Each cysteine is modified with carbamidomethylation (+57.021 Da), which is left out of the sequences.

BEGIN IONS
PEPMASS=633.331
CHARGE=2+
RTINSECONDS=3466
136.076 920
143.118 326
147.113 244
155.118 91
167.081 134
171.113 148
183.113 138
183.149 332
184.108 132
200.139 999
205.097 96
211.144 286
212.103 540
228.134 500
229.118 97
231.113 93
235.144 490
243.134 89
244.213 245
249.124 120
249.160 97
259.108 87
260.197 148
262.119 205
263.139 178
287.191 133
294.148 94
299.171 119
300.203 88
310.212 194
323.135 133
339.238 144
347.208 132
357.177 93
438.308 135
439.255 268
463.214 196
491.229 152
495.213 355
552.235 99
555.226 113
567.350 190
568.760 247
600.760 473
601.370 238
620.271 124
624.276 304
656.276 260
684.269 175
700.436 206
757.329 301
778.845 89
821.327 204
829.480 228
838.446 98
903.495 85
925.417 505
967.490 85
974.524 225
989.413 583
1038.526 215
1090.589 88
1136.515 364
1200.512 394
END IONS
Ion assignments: a2 200.139, b2 228.134, y1 147.113, y9-CH4SO 974.524, y9 1038.526, y2 260.197, b3 299.171, y7 838.446, y8-CH4SO 903.495, y8 967.490
Potential peptides:
1) NLAENM[+15.9949]AFVLK (99%)
Modified residues: oxidation on M6
Chemical formula: C56H92N14O17S
Calculated mass: 1264.6486 Da
Backbone bonds with an ion: 5 of 10
Order not fixed by the main ion series: N1-L2, N5-V9
Apparently also in the isolation window: YVKPIVEFGGIEPNPAHETCM[+15.9949]K, charge 4, m/z 633.81; its peaks: b2 263.139, y2 294.148, y4 555.226, b5 601.370, y5 684.269, b6 700.436, y6 821.327, b7 829.480, y8 989.413, b10 1090.589, y10 1200.512

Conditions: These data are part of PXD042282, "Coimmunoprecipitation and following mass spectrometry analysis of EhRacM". Species: Entamoeba histolytica HM-1:IMSS. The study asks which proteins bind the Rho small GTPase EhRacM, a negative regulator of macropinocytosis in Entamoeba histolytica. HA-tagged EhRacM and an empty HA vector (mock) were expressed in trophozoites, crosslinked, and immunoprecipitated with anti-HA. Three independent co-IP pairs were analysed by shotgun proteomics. Experimental condition: strain: HM-1:IMSS; material: trophozoites; genotype: empty vector (pEhEx-HA mock); treatment: DSP crosslinking; medium: BIS medium; extract: anti-HA co-immunoprecipitation eluate. The protease used was trypsin. Instrument | Orbitrap Fusion Lumos.